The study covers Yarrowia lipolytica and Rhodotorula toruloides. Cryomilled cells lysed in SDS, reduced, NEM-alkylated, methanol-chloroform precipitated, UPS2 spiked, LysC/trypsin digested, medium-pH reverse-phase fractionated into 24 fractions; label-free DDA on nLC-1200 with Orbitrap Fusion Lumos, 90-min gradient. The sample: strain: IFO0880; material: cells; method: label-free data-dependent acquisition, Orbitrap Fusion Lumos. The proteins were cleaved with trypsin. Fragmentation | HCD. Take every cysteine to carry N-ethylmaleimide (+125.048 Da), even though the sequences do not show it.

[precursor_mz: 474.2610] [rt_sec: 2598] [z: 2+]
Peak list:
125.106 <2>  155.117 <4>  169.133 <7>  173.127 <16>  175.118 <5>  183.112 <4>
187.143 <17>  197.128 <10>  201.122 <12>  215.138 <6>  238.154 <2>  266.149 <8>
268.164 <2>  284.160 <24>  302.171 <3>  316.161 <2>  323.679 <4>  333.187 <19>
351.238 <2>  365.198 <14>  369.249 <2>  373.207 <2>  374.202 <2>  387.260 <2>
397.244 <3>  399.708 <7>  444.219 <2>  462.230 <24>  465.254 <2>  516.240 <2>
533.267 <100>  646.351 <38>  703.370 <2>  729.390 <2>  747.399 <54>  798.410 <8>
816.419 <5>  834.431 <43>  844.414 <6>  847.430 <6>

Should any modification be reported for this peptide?
No modifications to list.

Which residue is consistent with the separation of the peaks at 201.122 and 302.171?
Gap: 101.049 | Match: threonine (T) | Residue mass: 101.048

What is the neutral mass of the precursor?
The calculation (m/z − 1.00728) × 2 returns 946.507 Da.

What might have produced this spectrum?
{"LSTIAEGTR": 0.99}

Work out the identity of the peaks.
a2 (173.127), y1 (175.118), b2-H2O (183.112), internal-TI-CO (187.143), internal-TI-H2O (197.128), b2 (201.122), internal-TI (215.138), b3-H2O (284.160), b3 (302.171), y3-NH3 (316.161), y6 2+ (323.679), y3 (333.187), y7-H2O 2+ (365.198), internal-STIA (373.207), y7 2+ (374.202), b4-H2O (397.244), y4-H2O (444.219), y4 (462.230), p-H2O 2+ (465.254), y5-NH3 (516.240), y5 (533.267), y6 (646.351), y7-H2O (729.390), y7 (747.399), y8-H2O (816.419), y8 (834.431)

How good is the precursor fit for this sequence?
The deviation from the calculated m/z of 474.2615 is -1.0 ppm.

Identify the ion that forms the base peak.
Ion y5 is the peak at m/z 533.267: the last 5 residues (AEGTR), charge 1+.

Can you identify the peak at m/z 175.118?
mz=175.118; ion=y1; description=the last residue (R), charge 1+